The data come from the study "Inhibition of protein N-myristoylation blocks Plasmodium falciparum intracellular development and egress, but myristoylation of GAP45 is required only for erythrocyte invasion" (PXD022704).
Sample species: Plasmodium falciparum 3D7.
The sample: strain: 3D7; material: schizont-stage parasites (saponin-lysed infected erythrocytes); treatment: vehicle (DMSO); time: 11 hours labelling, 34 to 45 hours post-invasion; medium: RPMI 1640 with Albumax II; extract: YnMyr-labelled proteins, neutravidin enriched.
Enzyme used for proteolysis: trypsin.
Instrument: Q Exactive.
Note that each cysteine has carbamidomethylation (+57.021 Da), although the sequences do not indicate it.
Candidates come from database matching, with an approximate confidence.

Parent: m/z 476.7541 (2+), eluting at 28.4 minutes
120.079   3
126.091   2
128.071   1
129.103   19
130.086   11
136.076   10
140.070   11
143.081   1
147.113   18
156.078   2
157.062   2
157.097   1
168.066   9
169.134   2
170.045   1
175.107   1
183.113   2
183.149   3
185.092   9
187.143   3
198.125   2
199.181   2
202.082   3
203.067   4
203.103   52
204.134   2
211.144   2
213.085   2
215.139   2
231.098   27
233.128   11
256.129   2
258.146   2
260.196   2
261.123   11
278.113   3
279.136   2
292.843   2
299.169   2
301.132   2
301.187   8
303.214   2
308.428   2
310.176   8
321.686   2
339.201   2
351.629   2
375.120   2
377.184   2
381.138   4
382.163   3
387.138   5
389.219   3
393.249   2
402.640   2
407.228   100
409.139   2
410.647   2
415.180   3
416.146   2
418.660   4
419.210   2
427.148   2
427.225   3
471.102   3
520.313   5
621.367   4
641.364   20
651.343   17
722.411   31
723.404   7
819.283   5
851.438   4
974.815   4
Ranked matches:
#1 TETTIPYK: 0.99
Calculated mass: 951.4913 Da | Precursor error: +2.4 ppm | Precursor neutral mass: 951.494 Da
Peak identities: 407.228: y3, 203.103: a2, 722.411: y6, 231.098: b2, 129.103: y1-18, 147.113: y1, 233.128: internal PY-28, 130.086: y1-17, 261.123: internal PY, 136.076: Y immonium, 310.176: y2, 520.313: y4, 389.219: y3-18, 415.180: b4-18, 183.149: internal IP-28, 187.143: internal TI-28, 211.144: internal IP, 213.085: b2-18, 215.139: internal TI